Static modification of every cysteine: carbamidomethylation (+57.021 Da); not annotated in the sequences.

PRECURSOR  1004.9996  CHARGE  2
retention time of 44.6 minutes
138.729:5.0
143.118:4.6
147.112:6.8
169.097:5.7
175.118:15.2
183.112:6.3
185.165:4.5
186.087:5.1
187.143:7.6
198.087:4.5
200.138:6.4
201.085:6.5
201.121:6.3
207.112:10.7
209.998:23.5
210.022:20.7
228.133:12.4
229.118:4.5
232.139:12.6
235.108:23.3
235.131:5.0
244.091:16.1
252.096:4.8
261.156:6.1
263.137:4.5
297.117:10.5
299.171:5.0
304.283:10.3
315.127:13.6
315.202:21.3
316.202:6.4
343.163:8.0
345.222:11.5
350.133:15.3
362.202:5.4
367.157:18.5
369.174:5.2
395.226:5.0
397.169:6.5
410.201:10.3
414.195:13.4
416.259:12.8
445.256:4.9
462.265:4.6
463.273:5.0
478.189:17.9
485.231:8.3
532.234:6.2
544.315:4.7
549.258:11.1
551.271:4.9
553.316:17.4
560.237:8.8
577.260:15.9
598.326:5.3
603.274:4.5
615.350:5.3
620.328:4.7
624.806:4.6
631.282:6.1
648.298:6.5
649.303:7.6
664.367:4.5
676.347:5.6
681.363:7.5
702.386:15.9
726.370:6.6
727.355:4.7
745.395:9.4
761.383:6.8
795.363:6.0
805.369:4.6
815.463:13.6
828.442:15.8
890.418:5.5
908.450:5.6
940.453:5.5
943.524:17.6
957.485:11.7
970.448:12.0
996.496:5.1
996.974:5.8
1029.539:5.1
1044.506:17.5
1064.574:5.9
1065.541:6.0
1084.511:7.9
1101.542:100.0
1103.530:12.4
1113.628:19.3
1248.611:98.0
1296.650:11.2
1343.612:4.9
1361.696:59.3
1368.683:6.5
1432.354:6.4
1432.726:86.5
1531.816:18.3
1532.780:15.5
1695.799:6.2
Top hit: YADQVALFGSEFQHALGR (0.99)
Modified residues: none
Chemical formula: C91H133N25O27
Bonds covered: 15 of 17
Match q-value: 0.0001
From protein: E1 ubiquitin-activating enzyme (TGGT1_290290, S7UQ93)
Protein's organism: Toxoplasma gondii
Precursor neutral mass: 2007.985 Da
Interpreted peaks:
ion	m/z
y_1	175.118
internal-QV-CO	200.138
a_2	207.112
internal-QV	228.133
y_2	232.139
b_2	235.108
internal-DQ	244.091
internal-LF	261.156
internal-QVA	299.171
internal-ADQ	315.127
y_3	345.222
b_3	350.133
internal-ADQV	414.195
y_4	416.259
b_4	478.189
y_10 2+	551.271
y_5	553.316
b_5-NH3	560.237
b_5	577.260
y_11 2+	624.806
b_6-NH3	631.282
b_6	648.298
y_12 2+	681.363
b_7	761.383
y_7	828.442
b_8	908.450
y_8-NH3	940.453
y_8	957.485
prec-NH3 2+	996.496
y_9	1044.506
y_10-NH3	1084.511
y_10	1101.542
y_11	1248.611
y_12	1361.696
y_13	1432.726
y_14	1531.816

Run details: The origin of the sample is Toxoplasma gondii GT1. Sample details: material: tachyzoites. Proteolysis: trypsin. The instrument in this experiment was Q Exactive.